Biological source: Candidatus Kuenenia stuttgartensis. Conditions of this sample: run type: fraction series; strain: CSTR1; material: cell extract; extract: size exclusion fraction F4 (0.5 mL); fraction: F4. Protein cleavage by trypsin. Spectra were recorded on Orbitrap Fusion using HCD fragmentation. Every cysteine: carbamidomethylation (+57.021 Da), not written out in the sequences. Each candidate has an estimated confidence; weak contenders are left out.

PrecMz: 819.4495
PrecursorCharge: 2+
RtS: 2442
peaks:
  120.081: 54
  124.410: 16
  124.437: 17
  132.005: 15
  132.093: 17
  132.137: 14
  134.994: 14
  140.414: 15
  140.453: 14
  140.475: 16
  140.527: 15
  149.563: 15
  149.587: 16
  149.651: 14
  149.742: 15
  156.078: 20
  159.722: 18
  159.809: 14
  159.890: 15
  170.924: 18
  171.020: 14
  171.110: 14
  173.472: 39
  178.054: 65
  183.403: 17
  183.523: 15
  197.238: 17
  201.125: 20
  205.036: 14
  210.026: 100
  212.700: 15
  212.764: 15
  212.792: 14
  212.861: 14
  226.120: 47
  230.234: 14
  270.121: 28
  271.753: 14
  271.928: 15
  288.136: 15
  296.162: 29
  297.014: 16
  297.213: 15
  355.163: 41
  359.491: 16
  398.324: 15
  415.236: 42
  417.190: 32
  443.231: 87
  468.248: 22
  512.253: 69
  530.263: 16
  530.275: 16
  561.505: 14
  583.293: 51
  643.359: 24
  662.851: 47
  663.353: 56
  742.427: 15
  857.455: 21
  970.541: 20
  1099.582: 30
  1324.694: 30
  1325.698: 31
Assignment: ISIPQEIDVLLFGGH 99%
Share of listed intensity explained: 31%
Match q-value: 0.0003
Peak assignments:
156.08 y(1)
270.12 y(3)
417.19 y(4)
530.28 y(5)
643.36 y(6)
742.43 y(7)
857.46 y(8)
970.54 y(9)
1099.58 y(10)
1324.69 y(12)
662.85 y(12)++
201.13 b(2)
355.16 int. PQE
468.25 int. IPQE
120.08 immonium F
663.35 y(12)++ isotope
1325.70 y(12) isotope